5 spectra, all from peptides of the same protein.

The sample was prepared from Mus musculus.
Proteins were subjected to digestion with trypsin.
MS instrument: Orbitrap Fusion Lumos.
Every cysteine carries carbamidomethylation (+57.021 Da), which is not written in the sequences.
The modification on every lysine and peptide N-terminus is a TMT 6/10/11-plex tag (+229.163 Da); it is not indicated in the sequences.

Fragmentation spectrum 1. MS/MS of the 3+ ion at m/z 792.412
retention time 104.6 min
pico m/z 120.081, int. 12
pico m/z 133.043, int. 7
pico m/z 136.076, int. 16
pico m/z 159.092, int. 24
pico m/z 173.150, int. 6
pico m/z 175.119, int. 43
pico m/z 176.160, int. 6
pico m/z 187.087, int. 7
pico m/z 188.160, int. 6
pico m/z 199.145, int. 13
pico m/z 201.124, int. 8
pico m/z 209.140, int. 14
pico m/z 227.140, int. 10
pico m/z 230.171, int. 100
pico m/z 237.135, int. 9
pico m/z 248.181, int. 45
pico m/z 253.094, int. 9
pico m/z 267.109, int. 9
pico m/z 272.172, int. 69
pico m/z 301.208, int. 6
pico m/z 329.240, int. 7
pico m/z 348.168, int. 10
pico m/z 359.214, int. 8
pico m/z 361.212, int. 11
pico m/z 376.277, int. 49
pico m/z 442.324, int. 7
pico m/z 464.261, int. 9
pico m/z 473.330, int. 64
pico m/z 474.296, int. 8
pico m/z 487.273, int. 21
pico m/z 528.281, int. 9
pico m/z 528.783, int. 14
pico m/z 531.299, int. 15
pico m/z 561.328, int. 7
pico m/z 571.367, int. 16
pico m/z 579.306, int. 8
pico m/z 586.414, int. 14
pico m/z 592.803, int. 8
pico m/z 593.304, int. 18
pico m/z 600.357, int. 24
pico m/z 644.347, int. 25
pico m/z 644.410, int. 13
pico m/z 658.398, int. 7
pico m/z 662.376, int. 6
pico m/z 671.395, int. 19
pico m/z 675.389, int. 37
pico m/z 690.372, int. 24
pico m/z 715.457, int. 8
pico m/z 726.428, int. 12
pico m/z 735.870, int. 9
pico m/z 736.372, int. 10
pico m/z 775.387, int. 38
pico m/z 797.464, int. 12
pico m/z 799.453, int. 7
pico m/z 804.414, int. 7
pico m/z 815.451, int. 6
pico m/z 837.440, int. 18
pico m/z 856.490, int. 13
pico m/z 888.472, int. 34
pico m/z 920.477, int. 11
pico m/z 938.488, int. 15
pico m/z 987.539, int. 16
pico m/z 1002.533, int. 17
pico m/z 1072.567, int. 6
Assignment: MISEFTWPNHDLPSDK (0.99)
Labelled peaks: 376.277 [y1]; 675.389 [y4]; 361.212 [b1]; 474.296 [b2]; 561.328 [b3]; 690.372 [b4]; 837.440 [b5]; 938.488 [b6]; 920.477 [b6-18]; 662.376 [a4]; 120.081 [immonium F]; 159.092 [immonium W]; 230.171 [whole tag]
Looks chimeric with: EQLAQQQVHVEM(ox)DVAKPDLTAALR (4+, m/z 791.94): 175.119 [y1]; 487.273 [b2]; 600.357 [b3]; 644.410 [y6]; 671.395 [b4]; 799.453 [b5]; 856.490 [y8]

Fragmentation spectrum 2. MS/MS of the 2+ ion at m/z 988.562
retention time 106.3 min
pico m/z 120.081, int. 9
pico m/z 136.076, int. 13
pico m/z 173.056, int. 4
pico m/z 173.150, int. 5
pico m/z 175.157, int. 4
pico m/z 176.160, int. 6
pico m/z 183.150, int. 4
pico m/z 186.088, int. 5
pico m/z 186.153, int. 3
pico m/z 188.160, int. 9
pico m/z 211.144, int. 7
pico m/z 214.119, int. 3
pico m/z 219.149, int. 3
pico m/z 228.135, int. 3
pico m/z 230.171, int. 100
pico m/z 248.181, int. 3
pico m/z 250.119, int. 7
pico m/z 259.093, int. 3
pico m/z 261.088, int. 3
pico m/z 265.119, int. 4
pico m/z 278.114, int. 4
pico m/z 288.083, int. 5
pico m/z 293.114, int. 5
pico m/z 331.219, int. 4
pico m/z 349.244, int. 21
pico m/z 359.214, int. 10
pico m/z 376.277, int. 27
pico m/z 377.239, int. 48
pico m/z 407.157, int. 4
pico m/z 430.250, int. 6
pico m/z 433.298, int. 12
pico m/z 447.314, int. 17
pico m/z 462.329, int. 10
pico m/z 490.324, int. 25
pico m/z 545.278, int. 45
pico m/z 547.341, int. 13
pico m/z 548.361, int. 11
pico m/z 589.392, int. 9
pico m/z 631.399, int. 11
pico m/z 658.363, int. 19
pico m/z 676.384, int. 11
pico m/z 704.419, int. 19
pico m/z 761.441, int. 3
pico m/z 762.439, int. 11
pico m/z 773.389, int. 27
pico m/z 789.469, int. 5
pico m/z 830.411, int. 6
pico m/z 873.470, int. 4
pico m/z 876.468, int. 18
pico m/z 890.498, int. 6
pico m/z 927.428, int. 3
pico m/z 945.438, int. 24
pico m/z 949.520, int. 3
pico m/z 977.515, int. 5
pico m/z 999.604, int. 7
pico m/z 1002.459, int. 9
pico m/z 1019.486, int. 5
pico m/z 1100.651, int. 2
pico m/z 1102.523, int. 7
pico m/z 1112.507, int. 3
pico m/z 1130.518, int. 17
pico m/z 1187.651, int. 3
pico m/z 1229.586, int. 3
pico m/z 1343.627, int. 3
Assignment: FIVDGDTPLIENGK (0.99)
Labelled peaks: 376.277 [y1]; 433.298 [y2]; 547.341 [y3]; 676.384 [y4]; 789.469 [y5]; 999.604 [y7]; 1100.651 [y8]; 377.239 [b1]; 490.324 [b2]; 589.392 [b3]; 704.419 [b4]; 761.441 [b5]; 876.468 [b6]; 977.515 [b7]; 1187.651 [b9]; 349.244 [a1]; 462.329 [a2]; 949.520 [a7]; 288.083 [internal-DGD]; 120.081 [immonium F]; 230.171 [whole tag]

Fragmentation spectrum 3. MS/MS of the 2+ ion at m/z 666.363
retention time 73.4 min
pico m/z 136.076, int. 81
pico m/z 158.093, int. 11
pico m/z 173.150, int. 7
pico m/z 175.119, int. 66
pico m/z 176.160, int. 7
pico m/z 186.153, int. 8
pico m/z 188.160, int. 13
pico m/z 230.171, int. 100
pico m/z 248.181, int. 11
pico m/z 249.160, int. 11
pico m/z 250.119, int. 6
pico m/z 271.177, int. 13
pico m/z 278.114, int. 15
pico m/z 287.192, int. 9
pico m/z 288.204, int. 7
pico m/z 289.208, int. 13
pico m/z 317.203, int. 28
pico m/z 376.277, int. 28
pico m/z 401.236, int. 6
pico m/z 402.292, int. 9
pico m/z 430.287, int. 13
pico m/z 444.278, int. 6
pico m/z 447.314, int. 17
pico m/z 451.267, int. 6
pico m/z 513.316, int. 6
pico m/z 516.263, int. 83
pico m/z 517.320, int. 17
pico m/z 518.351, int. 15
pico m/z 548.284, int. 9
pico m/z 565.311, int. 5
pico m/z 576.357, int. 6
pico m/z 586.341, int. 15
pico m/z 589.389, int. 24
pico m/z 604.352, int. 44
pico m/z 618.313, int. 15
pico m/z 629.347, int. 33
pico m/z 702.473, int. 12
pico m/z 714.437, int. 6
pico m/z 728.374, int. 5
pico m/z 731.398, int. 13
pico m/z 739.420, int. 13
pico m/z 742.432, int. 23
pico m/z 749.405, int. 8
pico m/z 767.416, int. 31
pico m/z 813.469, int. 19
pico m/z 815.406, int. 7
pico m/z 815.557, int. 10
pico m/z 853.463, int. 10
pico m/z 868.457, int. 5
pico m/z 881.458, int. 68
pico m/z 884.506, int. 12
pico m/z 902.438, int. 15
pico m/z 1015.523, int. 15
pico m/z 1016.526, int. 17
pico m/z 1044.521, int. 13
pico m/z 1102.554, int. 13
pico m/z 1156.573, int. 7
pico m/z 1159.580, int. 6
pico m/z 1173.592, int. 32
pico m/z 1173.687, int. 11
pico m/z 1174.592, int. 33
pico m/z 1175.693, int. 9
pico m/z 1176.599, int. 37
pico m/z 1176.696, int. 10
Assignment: SLSSYNYIR (0.99)
Labelled peaks: 175.119 [y1]; 288.204 [y2]; 451.267 [y3]; 565.311 [y4]; 728.374 [y5]; 815.406 [y6]; 902.438 [y7]; 1015.523 [y8]; 317.203 [b1]; 430.287 [b2]; 517.320 [b3]; 604.352 [b4]; 767.416 [b5]; 881.458 [b6]; 1044.521 [b7]; 158.093 [y1-17]; 271.177 [y2-17]; 548.284 [y4-17]; 586.341 [b4-18]; 749.405 [b5-18]; 289.208 [a1]; 402.292 [a2]; 576.357 [a4]; 739.420 [a5]; 853.463 [a6]; 1016.526 [a7]; 250.119 [internal-YN-28]; 278.114 [internal-YN]; 136.076 [immonium Y]; 230.171 [whole tag]

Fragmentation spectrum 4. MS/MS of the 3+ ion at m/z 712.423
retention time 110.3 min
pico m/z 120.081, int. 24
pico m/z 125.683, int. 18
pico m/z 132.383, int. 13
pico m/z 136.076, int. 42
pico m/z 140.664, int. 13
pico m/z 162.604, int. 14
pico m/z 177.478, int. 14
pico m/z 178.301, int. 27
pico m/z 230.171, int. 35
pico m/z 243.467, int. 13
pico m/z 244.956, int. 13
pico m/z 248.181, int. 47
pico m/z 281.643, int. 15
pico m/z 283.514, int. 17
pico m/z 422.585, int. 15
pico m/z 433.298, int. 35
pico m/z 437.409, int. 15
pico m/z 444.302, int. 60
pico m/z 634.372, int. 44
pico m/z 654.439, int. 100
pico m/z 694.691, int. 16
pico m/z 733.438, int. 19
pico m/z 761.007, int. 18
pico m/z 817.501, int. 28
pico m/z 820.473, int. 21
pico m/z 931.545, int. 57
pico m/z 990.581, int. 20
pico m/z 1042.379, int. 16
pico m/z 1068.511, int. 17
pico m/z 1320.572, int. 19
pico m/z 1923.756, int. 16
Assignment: TIPLYNLTGLSVSNGK (0.99)
Labelled peaks: 433.298 [y2]; 634.372 [y4]; 733.438 [y5]; 820.473 [y6]; 990.581 [y8]; 444.302 [b2]; 654.439 [b4]; 817.501 [b5]; 931.545 [b6]; 136.076 [immonium Y]; 230.171 [whole tag]

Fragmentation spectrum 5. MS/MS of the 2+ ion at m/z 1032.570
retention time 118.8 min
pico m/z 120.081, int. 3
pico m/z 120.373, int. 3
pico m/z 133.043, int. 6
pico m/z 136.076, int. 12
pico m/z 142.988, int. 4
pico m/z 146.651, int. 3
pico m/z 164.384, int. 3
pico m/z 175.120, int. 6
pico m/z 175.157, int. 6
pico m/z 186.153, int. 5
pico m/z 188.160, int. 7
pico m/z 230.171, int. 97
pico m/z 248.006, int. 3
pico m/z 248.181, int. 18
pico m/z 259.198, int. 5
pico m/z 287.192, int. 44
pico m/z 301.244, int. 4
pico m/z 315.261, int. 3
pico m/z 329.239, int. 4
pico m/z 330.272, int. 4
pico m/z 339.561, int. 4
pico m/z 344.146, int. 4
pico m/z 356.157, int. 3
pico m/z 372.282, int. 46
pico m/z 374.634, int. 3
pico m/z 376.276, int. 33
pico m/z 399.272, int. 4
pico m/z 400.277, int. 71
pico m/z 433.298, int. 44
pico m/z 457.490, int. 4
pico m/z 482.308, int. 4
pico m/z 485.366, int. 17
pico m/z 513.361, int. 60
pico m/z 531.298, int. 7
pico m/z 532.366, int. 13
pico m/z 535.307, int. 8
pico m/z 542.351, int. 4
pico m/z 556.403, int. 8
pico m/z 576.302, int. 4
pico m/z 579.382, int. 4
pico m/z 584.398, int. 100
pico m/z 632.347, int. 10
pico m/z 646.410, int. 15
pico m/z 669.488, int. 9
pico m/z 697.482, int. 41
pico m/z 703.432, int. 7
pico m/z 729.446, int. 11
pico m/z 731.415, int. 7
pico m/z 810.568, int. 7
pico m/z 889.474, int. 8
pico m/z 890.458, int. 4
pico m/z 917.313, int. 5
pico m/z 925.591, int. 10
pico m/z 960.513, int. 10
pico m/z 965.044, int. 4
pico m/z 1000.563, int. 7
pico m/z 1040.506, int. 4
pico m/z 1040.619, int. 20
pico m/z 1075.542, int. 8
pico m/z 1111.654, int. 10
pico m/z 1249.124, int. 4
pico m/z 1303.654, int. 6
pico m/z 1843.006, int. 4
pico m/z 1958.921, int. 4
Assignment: GIIAILDDACM(ox)NVGK (0.99)
Labelled peaks: 376.276 [y1]; 433.298 [y2]; 532.366 [y3]; 646.410 [y4]; 889.474 [y14^2+]; 287.192 [b1]; 400.277 [b2]; 513.361 [b3]; 584.398 [b4]; 697.482 [b5]; 810.568 [b6]; 925.591 [b7]; 1040.619 [b8]; 1111.654 [b9]; 729.446 [y5-64]; 960.513 [y7-64]; 1075.542 [y8-64]; 1303.654 [y10-64]; 259.198 [a1]; 372.282 [a2]; 485.366 [a3]; 556.403 [a4]; 669.488 [a5]; 1000.563 [parent-64^2+]; 344.146 [internal-LDD]; 133.043 [immonium C(cam)]; 230.171 [whole tag]

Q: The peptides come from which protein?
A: Unconventional myosin-Id (Myo1d, Q5SYD0).

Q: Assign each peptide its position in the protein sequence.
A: SLSSYNYIR (224-232), FIVDGDTPLIENGK (282-295), GIIAILDDACMNVGK (451-465), MISEFTWPNHDLPSDK (641-656), TIPLYNLTGLSVSNGK (898-913).

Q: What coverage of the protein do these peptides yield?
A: The peptides include 70 of the 1006 residues of the protein (7%).